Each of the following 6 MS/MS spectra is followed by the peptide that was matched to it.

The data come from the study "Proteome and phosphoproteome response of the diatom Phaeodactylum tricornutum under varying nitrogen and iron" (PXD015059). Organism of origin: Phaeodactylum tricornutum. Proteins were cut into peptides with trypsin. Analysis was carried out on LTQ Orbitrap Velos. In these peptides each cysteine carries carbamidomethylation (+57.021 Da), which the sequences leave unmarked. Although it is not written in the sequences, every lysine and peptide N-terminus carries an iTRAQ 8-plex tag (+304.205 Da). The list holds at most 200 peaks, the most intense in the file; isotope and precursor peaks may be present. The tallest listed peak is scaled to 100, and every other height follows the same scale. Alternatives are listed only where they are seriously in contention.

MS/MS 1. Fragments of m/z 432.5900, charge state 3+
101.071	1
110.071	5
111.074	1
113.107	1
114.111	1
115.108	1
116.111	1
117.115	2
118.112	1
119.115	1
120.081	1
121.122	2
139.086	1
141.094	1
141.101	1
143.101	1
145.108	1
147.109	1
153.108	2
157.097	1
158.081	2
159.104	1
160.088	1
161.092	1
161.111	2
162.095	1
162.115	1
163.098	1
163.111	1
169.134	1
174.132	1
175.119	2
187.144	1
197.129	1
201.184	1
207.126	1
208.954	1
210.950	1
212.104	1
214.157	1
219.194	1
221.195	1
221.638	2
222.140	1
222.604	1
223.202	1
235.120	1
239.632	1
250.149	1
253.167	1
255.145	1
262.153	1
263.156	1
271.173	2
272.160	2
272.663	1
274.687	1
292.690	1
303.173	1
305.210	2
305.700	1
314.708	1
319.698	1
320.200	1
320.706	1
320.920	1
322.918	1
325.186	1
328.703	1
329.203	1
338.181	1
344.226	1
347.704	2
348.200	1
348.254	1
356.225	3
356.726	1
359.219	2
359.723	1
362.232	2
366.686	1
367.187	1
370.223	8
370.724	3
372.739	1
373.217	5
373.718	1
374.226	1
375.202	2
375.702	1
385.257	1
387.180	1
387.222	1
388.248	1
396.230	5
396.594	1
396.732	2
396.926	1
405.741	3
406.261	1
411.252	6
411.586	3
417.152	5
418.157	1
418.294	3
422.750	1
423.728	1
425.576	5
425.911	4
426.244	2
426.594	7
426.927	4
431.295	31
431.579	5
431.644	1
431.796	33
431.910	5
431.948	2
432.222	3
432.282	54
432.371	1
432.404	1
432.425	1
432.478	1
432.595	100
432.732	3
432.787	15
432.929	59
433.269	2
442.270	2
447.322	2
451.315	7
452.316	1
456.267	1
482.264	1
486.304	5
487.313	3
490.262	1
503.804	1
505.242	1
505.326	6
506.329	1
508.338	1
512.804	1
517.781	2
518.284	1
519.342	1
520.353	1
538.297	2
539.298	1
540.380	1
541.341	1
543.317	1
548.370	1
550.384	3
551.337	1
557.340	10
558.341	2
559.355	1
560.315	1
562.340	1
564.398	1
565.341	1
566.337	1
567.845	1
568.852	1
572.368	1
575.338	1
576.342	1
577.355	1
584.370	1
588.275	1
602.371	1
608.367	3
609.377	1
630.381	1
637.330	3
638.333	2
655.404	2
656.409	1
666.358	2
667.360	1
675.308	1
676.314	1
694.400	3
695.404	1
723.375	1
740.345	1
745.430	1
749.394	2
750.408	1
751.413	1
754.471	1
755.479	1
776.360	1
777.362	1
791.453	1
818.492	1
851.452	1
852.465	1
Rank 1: LSPHATLPR
Confidence: very likely, 90%
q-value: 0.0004; Protein: Deoxyuridine 5'-triphosphate nucleotidohydrolase (PTTT1_LOCUS44211, A0A8J9T497)
Peak identities: 175.119: y1, 385.257: y3, 486.304: y4, 557.340: y5, 694.400: y6, 347.704: y6^2, 791.453: y7, 396.230: y7^2, 418.294: b1, 505.326: b2, 370.223: b4^2, 405.741: b5^2, 456.267: b6^2, 512.804: b7^2, 255.145: y2-NH3, 387.222: y7-H2O^2, 584.370: b3-H2O, 503.804: b7-H2O^2, 426.594: precursor-H2O^3, 432.595: precursor^3, 110.071: immonium H, 305.210: cleaved tag, 113.107: tag reporter, 114.111: tag reporter, 115.108: tag reporter, 116.111: tag reporter, 117.115: tag reporter, 118.112: tag reporter, 119.115: tag reporter, 121.122: tag reporter, 111.074: immonium H M+1, 370.724: b4^2 M+1, 396.732: y7^2 M+1, 426.927: precursor-H2O^3 M+1, 432.929: precursor^3 M+1, 506.329: b2 M+1, 558.341: y5 M+1, 695.404: y6 M+1

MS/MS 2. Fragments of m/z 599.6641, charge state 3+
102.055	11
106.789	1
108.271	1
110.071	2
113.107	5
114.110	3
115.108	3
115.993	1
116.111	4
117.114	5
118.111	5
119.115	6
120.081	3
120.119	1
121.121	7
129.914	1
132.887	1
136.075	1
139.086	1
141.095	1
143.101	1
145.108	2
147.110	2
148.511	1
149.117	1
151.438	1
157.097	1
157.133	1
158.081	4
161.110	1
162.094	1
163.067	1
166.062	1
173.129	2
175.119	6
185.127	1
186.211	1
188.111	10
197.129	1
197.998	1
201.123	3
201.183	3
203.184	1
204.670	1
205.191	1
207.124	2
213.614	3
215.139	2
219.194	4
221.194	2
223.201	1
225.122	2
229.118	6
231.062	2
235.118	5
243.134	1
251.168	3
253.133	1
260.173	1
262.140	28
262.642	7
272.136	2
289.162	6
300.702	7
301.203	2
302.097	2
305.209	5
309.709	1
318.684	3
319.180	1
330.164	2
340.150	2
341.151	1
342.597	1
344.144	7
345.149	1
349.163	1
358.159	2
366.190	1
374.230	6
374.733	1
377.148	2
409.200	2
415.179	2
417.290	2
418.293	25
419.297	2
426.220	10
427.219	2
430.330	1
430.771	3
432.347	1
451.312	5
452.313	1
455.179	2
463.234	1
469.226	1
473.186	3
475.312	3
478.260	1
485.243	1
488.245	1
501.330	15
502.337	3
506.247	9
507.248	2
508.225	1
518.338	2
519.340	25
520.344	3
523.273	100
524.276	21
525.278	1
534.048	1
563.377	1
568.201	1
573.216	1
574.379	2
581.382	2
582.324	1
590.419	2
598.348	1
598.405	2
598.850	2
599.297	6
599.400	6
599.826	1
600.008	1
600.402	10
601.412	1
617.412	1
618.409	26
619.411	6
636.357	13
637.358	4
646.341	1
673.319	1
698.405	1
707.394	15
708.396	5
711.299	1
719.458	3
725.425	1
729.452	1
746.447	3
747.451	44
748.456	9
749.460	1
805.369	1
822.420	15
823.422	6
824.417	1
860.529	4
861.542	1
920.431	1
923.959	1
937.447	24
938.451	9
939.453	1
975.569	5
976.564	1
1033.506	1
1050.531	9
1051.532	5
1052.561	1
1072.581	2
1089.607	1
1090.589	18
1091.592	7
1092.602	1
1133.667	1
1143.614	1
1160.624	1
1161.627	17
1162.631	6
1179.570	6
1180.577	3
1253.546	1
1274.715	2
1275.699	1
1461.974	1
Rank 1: LTVELDDALPHNR
Confidence: near certain, 99%
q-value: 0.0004; Protein: Uncharacterized protein (PHATRDRAFT_50441, B7GE47)
Peak identities: 175.119: y1, 289.162: y2, 426.220: y3, 213.614: y3^2, 523.273: y4, 262.140: y4^2, 636.357: y5, 318.684: y5^2, 707.394: y6, 822.420: y7, 937.447: y8, 469.226: y8^2, 1050.531: y9, 1179.570: y10, 418.293: b1, 519.340: b2, 618.409: b3, 747.451: b4, 860.529: b5, 975.569: b6, 1090.589: b7, 1161.627: b8, 1274.715: b9, 272.136: y2-NH3, 506.247: y4-NH3, 920.431: y8-NH3, 1033.506: y9-NH3, 501.330: b2-H2O, 729.452: b4-H2O, 1072.581: b7-H2O, 1143.614: b8-H2O, 590.419: a3, 719.458: a4, 157.133: internal AL-CO, 173.129: internal TV-CO, 185.127: internal AL, 201.123: internal TV, 207.124: internal PH-CO, 215.139: internal EL-CO, 225.122: internal EL-H2O, 229.118: internal VE, 231.062: internal DD, 235.118: internal PH, 243.134: internal EL, 302.097: internal DDA, 330.164: internal TVE, 340.150: internal ELD-H2O, 344.144: internal LDD, 349.163: internal PHN, 358.159: internal ELD, 415.179: internal LDDA, 473.186: internal ELDD, 102.055: immonium E, 110.071: immonium H, 113.107: tag reporter, 114.110: tag reporter, 115.108: tag reporter, 116.111: tag reporter, 117.114: tag reporter, 118.111: tag reporter, 119.115: tag reporter, 120.119: tag reporter, 121.121: tag reporter, 262.642: y4^2 M+1, 341.151: internal ELD-H2O M+1, 345.149: internal LDD M+1, 419.297: b1 M+1, 427.219: y3 M+1, 502.337: b2-H2O M+1, 507.248: y4-NH3 M+1, 520.344: b2 M+1, 524.276: y4 M+1, 525.278: y4 M+2, 619.411: b3 M+1, 637.358: y5 M+1, 708.396: y6 M+1, 748.456: b4 M+1, 749.460: b4 M+2, 823.422: y7 M+1, 938.451: y8 M+1, 939.453: y8 M+2, 976.564: b6 M+1, 1051.532: y9 M+1, 1091.592: b7 M+1, 1092.602: b7 M+2, 1162.631: b8 M+1, 1180.577: y10 M+1

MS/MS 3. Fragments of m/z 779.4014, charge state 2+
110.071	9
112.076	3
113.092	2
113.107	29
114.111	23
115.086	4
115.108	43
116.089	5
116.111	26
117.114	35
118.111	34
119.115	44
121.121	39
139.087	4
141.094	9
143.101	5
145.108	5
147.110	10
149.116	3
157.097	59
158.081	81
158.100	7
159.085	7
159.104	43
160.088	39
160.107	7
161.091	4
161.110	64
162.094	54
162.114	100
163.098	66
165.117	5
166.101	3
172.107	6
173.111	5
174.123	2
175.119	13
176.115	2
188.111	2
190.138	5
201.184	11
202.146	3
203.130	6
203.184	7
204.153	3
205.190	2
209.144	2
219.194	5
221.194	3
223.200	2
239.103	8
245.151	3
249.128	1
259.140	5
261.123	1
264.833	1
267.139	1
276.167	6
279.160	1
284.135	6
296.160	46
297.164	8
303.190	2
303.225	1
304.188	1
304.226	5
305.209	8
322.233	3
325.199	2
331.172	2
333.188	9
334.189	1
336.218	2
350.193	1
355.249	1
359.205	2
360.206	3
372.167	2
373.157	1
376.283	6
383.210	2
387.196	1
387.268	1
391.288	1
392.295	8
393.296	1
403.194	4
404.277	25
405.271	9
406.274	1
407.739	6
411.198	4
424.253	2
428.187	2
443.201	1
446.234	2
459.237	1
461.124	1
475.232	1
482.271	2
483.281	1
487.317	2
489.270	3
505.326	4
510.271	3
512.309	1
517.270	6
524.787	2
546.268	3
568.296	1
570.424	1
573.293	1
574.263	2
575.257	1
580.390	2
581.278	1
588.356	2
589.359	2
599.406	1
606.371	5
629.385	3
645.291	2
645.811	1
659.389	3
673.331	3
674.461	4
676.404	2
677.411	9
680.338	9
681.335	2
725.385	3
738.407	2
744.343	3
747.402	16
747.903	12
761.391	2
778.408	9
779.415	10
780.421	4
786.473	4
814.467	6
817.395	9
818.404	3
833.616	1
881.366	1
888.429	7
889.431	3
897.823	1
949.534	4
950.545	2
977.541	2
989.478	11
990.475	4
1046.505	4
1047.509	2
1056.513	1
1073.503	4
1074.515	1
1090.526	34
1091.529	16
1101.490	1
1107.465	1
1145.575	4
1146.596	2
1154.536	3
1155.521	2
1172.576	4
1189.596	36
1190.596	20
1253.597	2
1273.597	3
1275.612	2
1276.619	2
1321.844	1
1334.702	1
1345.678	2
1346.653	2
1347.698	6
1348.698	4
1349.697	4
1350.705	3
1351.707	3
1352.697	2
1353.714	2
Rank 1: VTTAHYASM[+15.9949]TR
Confidence: very likely, 90%
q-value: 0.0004; Protein: Uncharacterized protein (PTTT1_LOCUS27118, A0A8J9S8M8)
Peak identities: 175.119: y1, 276.167: y2, 581.278: y5, 744.343: y6, 1154.536: y10, 404.277: b1, 505.326: b2, 606.371: b3, 677.411: b4, 814.467: b5, 407.739: b5^2, 977.541: b6, 489.270: b6^2, 524.787: b7^2, 568.296: b8^2, 259.140: y2-NH3, 359.205: y3-CH4SO, 446.234: y4-CH4SO, 517.270: y5-CH4SO, 680.338: y6-CH4SO, 817.395: y7-CH4SO, 888.429: y8-CH4SO, 989.478: y9-CH4SO, 1090.526: y10-CH4SO, 487.317: b2-H2O, 588.356: b3-H2O, 659.389: b4-H2O, 376.283: a1, 786.473: a5, 949.534: a6, 747.402: precursor-CH4SO^2, 110.071: immonium H, 305.209: cleaved tag, 113.107: tag reporter, 114.111: tag reporter, 115.108: tag reporter, 116.111: tag reporter, 117.114: tag reporter, 118.111: tag reporter, 119.115: tag reporter, 121.121: tag reporter, 589.359: b3-H2O M+1, 681.335: y6-CH4SO M+1, 747.903: precursor-CH4SO^2 M+1, 818.404: y7-CH4SO M+1, 889.431: y8-CH4SO M+1, 950.545: a6 M+1, 990.475: y9-CH4SO M+1, 1091.529: y10-CH4SO M+1

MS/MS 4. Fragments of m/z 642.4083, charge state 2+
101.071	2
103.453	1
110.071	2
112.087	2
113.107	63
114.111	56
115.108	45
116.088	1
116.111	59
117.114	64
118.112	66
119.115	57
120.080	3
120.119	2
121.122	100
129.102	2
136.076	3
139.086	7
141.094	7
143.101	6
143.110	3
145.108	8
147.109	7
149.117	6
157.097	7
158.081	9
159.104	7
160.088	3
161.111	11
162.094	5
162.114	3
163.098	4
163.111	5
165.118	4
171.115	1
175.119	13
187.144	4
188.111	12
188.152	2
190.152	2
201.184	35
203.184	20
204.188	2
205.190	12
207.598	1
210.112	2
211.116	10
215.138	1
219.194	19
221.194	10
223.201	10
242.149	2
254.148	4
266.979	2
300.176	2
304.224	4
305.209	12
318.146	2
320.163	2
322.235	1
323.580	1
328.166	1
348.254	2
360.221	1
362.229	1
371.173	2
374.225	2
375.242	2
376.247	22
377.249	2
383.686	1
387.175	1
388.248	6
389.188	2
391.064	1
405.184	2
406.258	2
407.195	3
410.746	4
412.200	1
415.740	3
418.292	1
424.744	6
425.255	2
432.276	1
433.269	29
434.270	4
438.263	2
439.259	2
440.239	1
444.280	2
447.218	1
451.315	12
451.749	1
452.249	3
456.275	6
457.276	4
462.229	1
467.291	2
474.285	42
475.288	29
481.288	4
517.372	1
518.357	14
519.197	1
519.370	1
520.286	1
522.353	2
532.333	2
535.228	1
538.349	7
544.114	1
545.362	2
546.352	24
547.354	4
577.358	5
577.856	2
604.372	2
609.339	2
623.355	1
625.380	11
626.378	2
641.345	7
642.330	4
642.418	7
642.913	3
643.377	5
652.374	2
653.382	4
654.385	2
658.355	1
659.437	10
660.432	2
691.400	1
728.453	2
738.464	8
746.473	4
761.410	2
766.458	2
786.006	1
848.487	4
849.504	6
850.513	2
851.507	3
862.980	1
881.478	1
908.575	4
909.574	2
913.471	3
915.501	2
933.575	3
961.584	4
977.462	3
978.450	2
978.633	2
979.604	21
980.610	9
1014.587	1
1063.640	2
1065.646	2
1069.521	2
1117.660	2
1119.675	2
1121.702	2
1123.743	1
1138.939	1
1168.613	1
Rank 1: AGIISSK
Confidence: near certain, 99%
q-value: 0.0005; Protein: Tr-type G domain-containing protein (PTTT1_LOCUS10887, A0A8J9X4D6)
Peak identities: 451.315: y1, 538.349: y2, 625.380: y3, 738.464: y4, 908.575: y6, 376.247: b1, 433.269: b2, 546.352: b3, 659.437: b4, 746.473: b5, 728.453: b5-H2O, 348.254: a1, 518.357: a3, 305.209: cleaved tag, 113.107: tag reporter, 114.111: tag reporter, 115.108: tag reporter, 116.111: tag reporter, 117.114: tag reporter, 118.112: tag reporter, 119.115: tag reporter, 120.119: tag reporter, 121.122: tag reporter, 377.249: b1 M+1, 434.270: b2 M+1, 547.354: b3 M+1, 626.378: y3 M+1, 909.574: y6 M+1

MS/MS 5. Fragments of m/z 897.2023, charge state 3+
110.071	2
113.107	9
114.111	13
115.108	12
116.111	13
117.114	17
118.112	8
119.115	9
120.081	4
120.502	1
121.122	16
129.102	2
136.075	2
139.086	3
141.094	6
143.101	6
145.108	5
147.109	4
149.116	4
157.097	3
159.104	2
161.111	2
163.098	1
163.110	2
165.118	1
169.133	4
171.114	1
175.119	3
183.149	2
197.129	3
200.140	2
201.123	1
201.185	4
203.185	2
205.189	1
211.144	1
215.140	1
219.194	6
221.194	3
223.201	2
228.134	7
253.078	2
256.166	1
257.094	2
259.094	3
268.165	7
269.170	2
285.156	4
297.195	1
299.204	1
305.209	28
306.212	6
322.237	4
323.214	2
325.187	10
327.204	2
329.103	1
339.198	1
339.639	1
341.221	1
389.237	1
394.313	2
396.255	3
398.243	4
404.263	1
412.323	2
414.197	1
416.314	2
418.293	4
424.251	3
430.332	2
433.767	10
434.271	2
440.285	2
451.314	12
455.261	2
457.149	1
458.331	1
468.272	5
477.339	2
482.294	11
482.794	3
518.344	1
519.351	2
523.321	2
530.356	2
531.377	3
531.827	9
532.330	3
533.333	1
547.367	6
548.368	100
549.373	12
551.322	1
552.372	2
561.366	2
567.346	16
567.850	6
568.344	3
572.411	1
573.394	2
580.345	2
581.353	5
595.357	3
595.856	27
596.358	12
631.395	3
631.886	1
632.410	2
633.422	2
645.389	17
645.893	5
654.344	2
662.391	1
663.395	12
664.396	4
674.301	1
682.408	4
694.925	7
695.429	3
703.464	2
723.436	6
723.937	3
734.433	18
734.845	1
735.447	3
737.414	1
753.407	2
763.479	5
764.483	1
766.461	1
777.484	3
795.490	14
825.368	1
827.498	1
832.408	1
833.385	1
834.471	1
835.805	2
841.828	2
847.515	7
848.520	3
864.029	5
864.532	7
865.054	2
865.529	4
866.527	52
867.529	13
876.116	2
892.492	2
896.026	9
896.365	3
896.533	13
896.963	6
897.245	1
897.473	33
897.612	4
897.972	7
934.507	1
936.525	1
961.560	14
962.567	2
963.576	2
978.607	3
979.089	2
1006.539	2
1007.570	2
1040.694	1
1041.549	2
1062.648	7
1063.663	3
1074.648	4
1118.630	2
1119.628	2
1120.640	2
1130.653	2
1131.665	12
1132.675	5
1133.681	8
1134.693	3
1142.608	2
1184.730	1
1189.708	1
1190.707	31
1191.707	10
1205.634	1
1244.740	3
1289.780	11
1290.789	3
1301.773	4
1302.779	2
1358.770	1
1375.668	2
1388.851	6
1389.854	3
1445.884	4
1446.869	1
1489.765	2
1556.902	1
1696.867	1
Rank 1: YITLAPVAGVVGLGLNLADPK
Confidence: near certain, 99%
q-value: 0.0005; Protein: Acyl-CoA dehydrogenase/oxidase N-terminal domain-containing protein (PTTT1_LOCUS48436, A0A8J9SFM7)
Peak identities: 451.314: y1, 548.368: y2, 663.395: y3, 734.433: y4, 847.515: y5, 961.560: y6, 1074.648: y7, 1131.665: y8, 1244.740: y9, 1301.773: y10, 1556.902: y13, 864.029: y15^2, 468.272: b1, 581.353: b2, 682.408: b3, 795.490: b4, 866.527: b5, 1062.648: b7, 1133.681: b8, 1190.707: b9, 1289.780: b10, 1388.851: b11, 1445.884: b12, 530.356: y2-H2O, 645.389: y3-H2O, 777.484: b4-H2O, 440.285: a1, 129.102: internal GV-CO, 157.097: internal GV, 169.133: internal PV-CO, 171.114: internal VA, 197.129: internal PV, 200.140: internal LN-CO, 215.140: internal IT, 228.134: internal LN, 256.166: internal GVV, 268.165: internal APV, 285.156: internal GLN, 325.187: internal PVAG, 327.204: internal VAGV, 414.197: internal NLAD, 424.251: internal PVAGV, 523.321: internal PVAGVV, 136.075: immonium Y, 113.107: tag reporter, 114.111: tag reporter, 115.108: tag reporter, 116.111: tag reporter, 117.114: tag reporter, 118.112: tag reporter, 119.115: tag reporter, 121.122: tag reporter, 269.170: internal APV M+1, 549.373: y2 M+1, 664.396: y3 M+1, 848.520: y5 M+1, 864.532: y15^2 M+1, 867.529: b5 M+1, 962.567: y6 M+1, 963.576: y6 M+2, 1132.675: y8 M+1, 1134.693: b8 M+1, 1191.707: b9 M+1, 1290.789: b10 M+1, 1302.779: y10 M+1, 1389.854: b11 M+1

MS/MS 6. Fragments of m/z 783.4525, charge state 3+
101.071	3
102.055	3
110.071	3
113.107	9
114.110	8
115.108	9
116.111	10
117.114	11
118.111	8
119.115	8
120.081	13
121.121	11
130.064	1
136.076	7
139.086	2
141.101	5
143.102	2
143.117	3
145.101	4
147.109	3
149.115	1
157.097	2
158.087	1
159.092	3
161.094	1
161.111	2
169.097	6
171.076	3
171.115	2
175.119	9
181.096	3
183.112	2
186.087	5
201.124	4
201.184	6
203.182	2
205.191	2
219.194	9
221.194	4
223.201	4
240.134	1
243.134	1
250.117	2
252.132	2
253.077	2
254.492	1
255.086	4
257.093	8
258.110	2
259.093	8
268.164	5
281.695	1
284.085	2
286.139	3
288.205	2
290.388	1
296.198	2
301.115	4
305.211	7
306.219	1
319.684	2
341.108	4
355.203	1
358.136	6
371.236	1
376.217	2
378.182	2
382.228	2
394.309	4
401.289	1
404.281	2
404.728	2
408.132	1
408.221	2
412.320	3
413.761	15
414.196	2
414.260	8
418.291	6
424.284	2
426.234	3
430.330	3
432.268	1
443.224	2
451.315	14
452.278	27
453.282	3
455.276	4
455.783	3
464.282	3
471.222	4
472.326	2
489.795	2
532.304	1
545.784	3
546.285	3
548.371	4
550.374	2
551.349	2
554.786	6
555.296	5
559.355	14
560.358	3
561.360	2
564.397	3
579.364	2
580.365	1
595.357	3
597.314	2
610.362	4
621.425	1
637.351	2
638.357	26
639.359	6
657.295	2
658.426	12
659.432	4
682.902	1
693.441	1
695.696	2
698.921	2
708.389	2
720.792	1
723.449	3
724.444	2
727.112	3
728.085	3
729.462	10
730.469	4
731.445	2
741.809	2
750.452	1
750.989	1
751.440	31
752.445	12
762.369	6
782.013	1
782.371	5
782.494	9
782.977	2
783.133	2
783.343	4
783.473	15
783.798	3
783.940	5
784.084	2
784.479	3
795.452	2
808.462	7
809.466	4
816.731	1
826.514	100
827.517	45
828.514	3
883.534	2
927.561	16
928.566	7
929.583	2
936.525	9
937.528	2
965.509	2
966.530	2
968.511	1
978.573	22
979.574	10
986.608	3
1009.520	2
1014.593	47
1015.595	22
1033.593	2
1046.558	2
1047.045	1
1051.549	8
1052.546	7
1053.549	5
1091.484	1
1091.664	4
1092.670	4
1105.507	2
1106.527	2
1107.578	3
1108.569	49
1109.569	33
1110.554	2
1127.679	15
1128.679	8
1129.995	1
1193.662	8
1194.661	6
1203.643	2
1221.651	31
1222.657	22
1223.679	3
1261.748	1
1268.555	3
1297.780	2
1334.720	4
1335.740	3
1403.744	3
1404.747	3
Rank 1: FWIGQDGLLSTPAVSAIIR
Confidence: near certain, 99%
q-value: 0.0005; Protein: UDP-Glucose-Pyrophosphorylase/Phosphoglucomutase (UGP/PGM, B7GE51)
Peak identities: 175.119: y1, 288.205: y2, 401.289: y3, 472.326: y4, 559.355: y5, 658.426: y6, 729.462: y7, 826.514: y8, 413.761: y8^2, 927.561: y9, 464.282: y9^2, 1014.593: y10, 1127.679: y11, 1297.780: y13, 452.278: b1, 638.357: b2, 751.440: b3, 808.462: b4, 936.525: b5, 1051.549: b6, 1108.569: b7, 1221.651: b8, 455.276: y9-H2O^2, 1203.643: b8-H2O, 1403.744: b10-H2O, 1404.747: b10-NH3, 424.284: a1, 610.362: a2, 723.449: a3, 1193.662: a8, 141.101: internal PA-CO, 169.097: internal PA, 183.112: internal LS-H2O, 186.087: internal GQ, 201.124: internal LS, 268.164: internal PAV, 286.139: internal DGL, 301.115: internal GQD, 358.136: internal GQDG, 414.196: internal IGQD, 426.234: internal PAVSA, 101.071: immonium Q, 159.092: immonium W, 305.211: cleaved tag, 113.107: tag reporter, 114.110: tag reporter, 115.108: tag reporter, 116.111: tag reporter, 117.114: tag reporter, 118.111: tag reporter, 119.115: tag reporter, 121.121: tag reporter, 414.260: y8^2 M+1, 453.282: b1 M+1, 560.358: y5 M+1, 561.360: y5 M+2, 639.359: b2 M+1, 659.432: y6 M+1, 730.469: y7 M+1, 752.445: b3 M+1, 809.466: b4 M+1, 827.517: y8 M+1, 828.514: y8 M+2, 928.566: y9 M+1, 937.528: b5 M+1, 1015.595: y10 M+1, 1052.546: b6 M+1, 1053.549: b6 M+2, 1109.569: b7 M+1, 1128.679: y11 M+1, 1194.661: a8 M+1, 1222.657: b8 M+1